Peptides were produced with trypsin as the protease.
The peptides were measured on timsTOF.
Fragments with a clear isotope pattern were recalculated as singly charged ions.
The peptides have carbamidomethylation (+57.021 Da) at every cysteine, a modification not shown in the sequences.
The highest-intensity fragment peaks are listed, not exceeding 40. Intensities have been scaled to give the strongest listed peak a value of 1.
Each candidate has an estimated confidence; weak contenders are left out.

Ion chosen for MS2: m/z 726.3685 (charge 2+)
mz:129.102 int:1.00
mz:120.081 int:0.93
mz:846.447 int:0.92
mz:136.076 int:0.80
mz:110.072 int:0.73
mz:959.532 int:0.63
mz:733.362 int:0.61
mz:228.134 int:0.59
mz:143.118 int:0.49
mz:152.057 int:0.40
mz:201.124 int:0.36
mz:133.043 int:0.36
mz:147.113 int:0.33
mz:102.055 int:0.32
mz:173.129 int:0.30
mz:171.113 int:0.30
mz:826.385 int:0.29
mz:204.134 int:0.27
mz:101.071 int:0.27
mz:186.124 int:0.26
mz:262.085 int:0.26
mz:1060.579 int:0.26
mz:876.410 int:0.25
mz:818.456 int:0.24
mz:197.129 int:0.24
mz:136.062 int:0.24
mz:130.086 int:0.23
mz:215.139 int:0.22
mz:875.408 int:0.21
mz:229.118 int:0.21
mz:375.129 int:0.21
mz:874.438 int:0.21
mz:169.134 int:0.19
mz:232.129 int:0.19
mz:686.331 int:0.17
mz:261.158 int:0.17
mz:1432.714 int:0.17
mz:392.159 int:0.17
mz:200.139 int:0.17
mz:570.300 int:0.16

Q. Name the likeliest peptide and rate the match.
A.
1. RVENAYILTCNV: confident, 99%

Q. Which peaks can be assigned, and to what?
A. imm E at 102.055; imm C(cam) at 133.043; imm Y at 136.076; y2 at 232.129; y3-NH3 at 375.129; y3 at 392.159; b5 at 570.300; b6 at 733.362; a7 at 818.456; b7 at 846.447; b8 at 959.532; b9 at 1060.579

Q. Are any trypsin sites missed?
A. Yes; the enzyme missed 1, after R1.